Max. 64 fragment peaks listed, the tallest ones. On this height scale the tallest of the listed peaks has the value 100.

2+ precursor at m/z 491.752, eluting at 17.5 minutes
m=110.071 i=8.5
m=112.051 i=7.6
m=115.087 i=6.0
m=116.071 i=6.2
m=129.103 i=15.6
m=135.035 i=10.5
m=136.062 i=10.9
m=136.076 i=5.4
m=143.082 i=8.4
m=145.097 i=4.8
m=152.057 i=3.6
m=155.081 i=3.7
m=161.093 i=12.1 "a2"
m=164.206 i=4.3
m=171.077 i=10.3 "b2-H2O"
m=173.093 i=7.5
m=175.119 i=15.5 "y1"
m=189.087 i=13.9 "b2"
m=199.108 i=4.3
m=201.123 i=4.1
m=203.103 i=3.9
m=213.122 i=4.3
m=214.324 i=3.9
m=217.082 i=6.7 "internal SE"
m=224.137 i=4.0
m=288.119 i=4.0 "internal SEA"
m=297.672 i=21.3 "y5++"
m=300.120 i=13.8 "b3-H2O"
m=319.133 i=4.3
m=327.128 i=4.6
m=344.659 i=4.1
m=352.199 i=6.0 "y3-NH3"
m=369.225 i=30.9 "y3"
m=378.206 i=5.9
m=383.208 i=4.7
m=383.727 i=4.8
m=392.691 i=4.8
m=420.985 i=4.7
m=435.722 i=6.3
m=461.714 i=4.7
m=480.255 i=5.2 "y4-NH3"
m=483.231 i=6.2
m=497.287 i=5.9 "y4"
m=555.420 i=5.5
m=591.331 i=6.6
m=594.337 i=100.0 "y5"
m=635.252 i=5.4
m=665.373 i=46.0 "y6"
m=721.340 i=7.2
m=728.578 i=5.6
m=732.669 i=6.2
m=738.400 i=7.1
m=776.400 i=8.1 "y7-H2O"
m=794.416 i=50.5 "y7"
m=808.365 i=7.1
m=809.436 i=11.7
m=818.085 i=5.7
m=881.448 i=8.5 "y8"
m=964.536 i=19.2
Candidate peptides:
- TSEAPQPPR 99%
Theoretical neutral mass: 981.4880 Da
Intensity explained: 57%
Bond coverage: 7 of 8
Source protein: Mortality factor 4-like protein 2 (MORF4L2, Q15014)
Position in protein: 91-99

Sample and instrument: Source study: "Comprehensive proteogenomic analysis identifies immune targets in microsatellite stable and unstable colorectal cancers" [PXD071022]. Species of origin: Homo sapiens. Experimental condition: material: primary tumor tissue (colon); clinical group: colorectal adenocarcinoma; extract: HLA class I peptides (W6/32 immunoprecipitation). No protease was used to prepare these peptides. Acquisition instrument: Orbitrap Ascend.